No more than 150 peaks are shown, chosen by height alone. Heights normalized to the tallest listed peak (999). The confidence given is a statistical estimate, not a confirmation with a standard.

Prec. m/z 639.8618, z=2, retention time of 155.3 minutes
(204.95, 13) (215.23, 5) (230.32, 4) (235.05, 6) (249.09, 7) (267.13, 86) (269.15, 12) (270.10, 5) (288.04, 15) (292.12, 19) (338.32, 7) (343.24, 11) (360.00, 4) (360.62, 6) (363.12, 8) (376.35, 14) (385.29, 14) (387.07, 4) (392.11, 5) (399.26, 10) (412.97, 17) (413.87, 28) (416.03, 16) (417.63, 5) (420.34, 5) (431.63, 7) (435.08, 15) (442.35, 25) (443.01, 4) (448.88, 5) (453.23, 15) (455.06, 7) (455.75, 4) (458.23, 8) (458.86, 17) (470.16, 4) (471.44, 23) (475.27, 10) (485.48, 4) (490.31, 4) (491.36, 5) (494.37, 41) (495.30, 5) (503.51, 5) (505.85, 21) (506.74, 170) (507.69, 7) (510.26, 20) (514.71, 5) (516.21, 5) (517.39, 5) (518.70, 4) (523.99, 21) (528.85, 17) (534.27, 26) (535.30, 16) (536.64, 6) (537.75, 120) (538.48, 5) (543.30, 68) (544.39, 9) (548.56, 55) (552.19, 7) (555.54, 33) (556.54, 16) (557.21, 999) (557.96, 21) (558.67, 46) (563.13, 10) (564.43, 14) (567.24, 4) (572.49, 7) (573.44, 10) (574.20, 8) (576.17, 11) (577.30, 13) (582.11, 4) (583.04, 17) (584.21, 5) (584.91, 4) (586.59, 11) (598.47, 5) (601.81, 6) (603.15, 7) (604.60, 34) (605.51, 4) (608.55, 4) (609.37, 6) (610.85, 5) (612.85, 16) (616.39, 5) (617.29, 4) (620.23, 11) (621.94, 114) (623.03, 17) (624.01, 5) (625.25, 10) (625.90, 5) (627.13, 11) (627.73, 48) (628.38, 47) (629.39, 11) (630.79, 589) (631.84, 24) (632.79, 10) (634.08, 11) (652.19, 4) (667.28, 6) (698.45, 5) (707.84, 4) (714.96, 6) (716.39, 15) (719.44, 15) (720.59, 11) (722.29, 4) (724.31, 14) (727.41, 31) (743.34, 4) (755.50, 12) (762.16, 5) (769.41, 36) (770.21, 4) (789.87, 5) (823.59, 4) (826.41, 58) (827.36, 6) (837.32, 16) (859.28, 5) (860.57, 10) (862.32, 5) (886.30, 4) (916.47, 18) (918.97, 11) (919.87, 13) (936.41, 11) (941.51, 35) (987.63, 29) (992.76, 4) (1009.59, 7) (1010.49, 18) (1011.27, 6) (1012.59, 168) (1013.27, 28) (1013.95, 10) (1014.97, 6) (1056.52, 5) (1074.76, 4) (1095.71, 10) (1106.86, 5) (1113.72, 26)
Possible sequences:
* (tmt)-LVLGDVDATF | very strong
Formula: C56[13C]4H96N11[15N]O18
Mass error: +1.6 ppm
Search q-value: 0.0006
Source protein: Xanthine dehydrogenase (PAPYR_7178, A0ABQ8UI25)
Position in protein: 669-678
Organism: Paratrimastix pyriformis
Observed mass: 1277.709 Da
Cleavage: one end was not made by the enzyme
Residues the ladder does not order: L1-V2, G4-D5
Ions assigned: 267.13: y2 | 442.35: b2 | 534.27: y5-H2O | 555.54: b3 | 556.54: b3 iso1 | 630.79: precursor-H2O++ | 727.41: b5 | 826.41: b6 | 827.36: b6 iso1 | 941.51: b7 | 1012.59: b8 | 1113.72: b9

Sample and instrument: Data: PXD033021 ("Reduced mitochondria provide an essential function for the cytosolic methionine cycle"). organism=Paratrimastix pyriformis. The sample: material: cells; tmt channels: differential centrifugation subcellular fractions (LOPIT). For digestion, trypsin was used. Instrument: Orbitrap Fusion (fragmentation by CID). MS2 resolution: low (0.5 m/z tolerance).